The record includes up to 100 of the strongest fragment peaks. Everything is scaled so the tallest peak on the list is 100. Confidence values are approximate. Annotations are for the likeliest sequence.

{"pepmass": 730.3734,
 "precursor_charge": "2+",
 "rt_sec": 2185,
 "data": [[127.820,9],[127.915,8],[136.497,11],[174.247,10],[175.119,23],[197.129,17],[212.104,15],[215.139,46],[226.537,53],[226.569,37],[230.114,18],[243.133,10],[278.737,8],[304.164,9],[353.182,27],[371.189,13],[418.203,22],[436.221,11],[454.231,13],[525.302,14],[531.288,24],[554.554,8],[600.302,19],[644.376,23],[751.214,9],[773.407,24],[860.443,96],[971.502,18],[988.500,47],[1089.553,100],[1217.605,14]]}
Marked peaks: 175.12 = y1, 304.16 = y2, 418.20 = y3, 531.29 = y4, 644.38 = y5, 773.41 = y6, 860.44 = y7, 988.50 = y8, 1089.55 = y9, 1217.61 = y10, 243.13 = b2, 371.19 = b3, 600.30 = b5, 353.18 = b3-H2O, 454.23 = b4-H2O, 215.14 = a2, 212.10 = internal QT-H2O, 230.11 = internal QT
Likeliest peptide: ELQTQSEIINER, 99%
Modifications: none
Chemical formula: C60H102N18O24
Calculated monoisotopic mass: 1458.7314 Da
Error: +0.6 ppm
Bond coverage: 10 of 11
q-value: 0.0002
Observed mass: 1458.732 Da
Order not shown by the fragments: E1-L2

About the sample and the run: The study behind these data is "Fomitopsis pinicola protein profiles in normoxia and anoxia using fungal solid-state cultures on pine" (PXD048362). Species: Fomitopsis pinicola. Digestion enzyme: trypsin. Source instrument: Orbitrap Exploris 480.